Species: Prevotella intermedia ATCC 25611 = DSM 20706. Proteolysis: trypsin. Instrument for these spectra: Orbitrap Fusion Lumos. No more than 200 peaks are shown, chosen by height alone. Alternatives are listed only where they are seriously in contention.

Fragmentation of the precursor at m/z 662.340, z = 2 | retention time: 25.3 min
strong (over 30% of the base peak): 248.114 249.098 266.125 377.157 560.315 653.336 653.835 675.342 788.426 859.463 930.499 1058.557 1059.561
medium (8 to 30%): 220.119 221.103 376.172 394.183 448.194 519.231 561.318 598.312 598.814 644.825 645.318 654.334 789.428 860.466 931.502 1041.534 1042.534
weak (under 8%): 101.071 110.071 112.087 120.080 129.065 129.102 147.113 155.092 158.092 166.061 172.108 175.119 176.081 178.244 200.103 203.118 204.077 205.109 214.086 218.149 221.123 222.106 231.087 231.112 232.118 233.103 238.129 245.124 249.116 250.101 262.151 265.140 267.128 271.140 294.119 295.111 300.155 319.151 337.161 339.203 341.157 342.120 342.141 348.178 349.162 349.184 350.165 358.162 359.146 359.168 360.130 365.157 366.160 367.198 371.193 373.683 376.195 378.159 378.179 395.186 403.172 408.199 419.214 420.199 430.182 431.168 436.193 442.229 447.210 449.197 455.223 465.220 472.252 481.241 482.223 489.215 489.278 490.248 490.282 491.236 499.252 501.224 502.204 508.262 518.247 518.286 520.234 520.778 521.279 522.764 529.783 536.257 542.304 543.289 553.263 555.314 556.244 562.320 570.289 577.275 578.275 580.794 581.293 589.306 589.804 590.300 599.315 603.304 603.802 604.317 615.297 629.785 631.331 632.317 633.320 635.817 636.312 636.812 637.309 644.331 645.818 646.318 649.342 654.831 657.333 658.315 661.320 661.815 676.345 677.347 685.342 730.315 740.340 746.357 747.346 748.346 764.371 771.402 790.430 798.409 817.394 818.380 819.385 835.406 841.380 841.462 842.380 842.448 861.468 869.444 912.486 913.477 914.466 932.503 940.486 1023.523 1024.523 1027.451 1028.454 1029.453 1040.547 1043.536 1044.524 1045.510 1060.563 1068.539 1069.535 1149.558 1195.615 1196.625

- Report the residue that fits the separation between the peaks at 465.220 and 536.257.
  A difference of 71.037 is observed; it matches alanine (A), residue mass 71.037.

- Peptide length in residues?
  It contains 12 residues.

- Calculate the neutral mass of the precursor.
  Mass (neutral) 1322.665 Da, computed as (m/z − 1.00728) × 2.

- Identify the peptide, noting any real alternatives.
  {"QHQAALDALNSR": 0.99}

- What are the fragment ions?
  101.071 is a1, 110.071 is imm(H), 112.087 is imm(R-NH3), 158.092 is y1-NH3, 172.108 is internal-QA-CO, 175.119 is y1, 200.103 is internal-QA, 238.129 is a2, 245.124 is y2-NH3, 248.114 is b2-H2O, 249.098 is b2-NH3, 249.116 is b2-H2O+i, 250.101 is b2-NH3+i, 262.151 is y2, 266.125 is b2, 267.128 is b2+i, 271.140 is internal-QAA, 300.155 is internal-ALD, 337.161 is internal-HQA, 359.168 is y3-NH3, 371.193 is internal-AALD, 373.683 is b7-H2O^2, 376.172 is b3-H2O, 376.195 is y3, 377.157 is b3-NH3, 378.159 is b3-NH3+i, 394.183 is b3, 395.186 is b3+i, 408.199 is internal-HQAA, 447.210 is b4-H2O, 448.194 is b4-NH3, 449.197 is b4-NH3+i, 465.220 is b4, 472.252 is y4-NH3, 489.278 is y4, 490.282 is y4+i, 508.262 is a5, 518.247 is b5-H2O, 519.231 is b5-NH3, 520.234 is b5-NH3+i, 520.778 is y10-H2O^2, 521.279 is y10-H2O^2+i, 522.764 is b10-H2O^2, 529.783 is y10^2, 536.257 is b5, 542.304 is y5-H2O, 543.289 is y5-NH3, 560.315 is y5, 561.318 is y5+i, 562.320 is y5+2i, 589.306 is y11-H2O^2, 589.804 is y11-H2O^2+i, 590.300 is y11-H2O^2+2i, 598.312 is y11^2, 598.814 is y11^2+i, 599.315 is y11^2+2i, 631.331 is b6-H2O, 632.317 is b6-NH3, 633.320 is b6-NH3+i, 649.342 is b6, 653.336 is parent-H2O^2, 653.835 is parent-H2O^2+i, 654.334 is parent-H2O^2+2i, 654.831 is parent-H2O^2+3i, 657.333 is y6-H2O, 658.315 is y6-NH3, 675.342 is y6, 676.345 is y6+i, 677.347 is y6+2i, 746.357 is b7-H2O, 747.346 is b7-NH3, 748.346 is b7-NH3+i, 764.371 is b7, 771.402 is y7-NH3, 788.426 is y7, 789.428 is y7+i, 790.430 is y7+2i, 817.394 is b8-H2O, 818.380 is b8-NH3, 819.385 is b8-NH3+i, 835.406 is b8, 859.463 is y8, 860.466 is y8+i, 861.468 is y8+2i, 912.486 is y9-H2O, 913.477 is y9-NH3, 930.499 is y9, 931.502 is y9+i, 932.503 is y9+2i, 1040.547 is y10-H2O, 1041.534 is y10-NH3, 1042.534 is y10-NH3+i, 1043.536 is y10-NH3+2i, 1044.524 is b10-H2O, 1045.510 is b10-NH3, 1058.557 is y10, 1059.561 is y10+i, 1060.563 is y10+2i, 1149.558 is b11, 1195.615 is y11, 1196.625 is y11+i

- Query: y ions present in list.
  y1, y2, y3, y4, y5, y6, y7, y8, y9, y10 and y11.

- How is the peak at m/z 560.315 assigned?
  m/z 560.315: y5, the last 5 residues (ALNSR), charge 1+.

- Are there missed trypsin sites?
  Missed cleavages: none.

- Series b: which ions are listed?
  b2, b3, b4, b5, b6, b7, b8 and b11.